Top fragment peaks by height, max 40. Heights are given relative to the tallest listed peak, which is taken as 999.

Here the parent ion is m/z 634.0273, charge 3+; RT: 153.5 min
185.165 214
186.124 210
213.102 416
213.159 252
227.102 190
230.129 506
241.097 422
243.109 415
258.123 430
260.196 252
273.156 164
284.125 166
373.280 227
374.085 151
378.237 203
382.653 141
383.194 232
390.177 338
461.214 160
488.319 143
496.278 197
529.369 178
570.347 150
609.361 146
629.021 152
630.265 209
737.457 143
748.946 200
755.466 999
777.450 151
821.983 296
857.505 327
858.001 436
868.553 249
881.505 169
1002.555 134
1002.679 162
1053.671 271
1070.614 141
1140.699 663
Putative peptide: WAFNQISGKLPEGVILK
Match confidence: 99%
PTMs: none
Chemical formula: C90H142N22O23
Calculated mass: 1899.0618 Da
Error: -0.9 ppm
Matched intensity: 76%
Bond coverage: 9 of 16
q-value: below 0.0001
Source protein: 6-carboxy-5,6,7,8-tetrahydropterin synthase (CT1437, Q8KCI4)
Residues: 145-161
Taxon: Chlorobaculum tepidum
Annotated peaks:
m/z 185.165: internal VI-CO
m/z 186.124: internal GK
m/z 213.159: internal VI
m/z 227.102: internal PE
m/z 230.129: a2
m/z 243.109: internal NQ
m/z 258.123: b2
m/z 260.196: y2
m/z 273.156: internal SGK
m/z 284.125: internal PEG
m/z 373.280: y3
m/z 378.237: y7++
m/z 383.194: internal PEGV
m/z 390.177: internal FNQ
m/z 461.214: internal AFNQ
m/z 496.278: internal PEGVI
m/z 529.369: y5
m/z 609.361: internal PEGVIL
m/z 630.265: b5-NH3
m/z 737.457: y7-H2O
m/z 755.466: y7
m/z 821.983: y15++
m/z 857.505: y16++
m/z 858.001: y16++ iso1
m/z 868.553: y8
m/z 1053.671: y10
m/z 1140.699: y11

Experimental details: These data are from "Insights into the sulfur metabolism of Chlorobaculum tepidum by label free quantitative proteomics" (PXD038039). Organism: Chlorobaculum tepidum TLS. Recorded for this sample: material: whole cell lysate; time: 40 hours post incubation. Proteolysis: trypsin. Frag. method: HCD.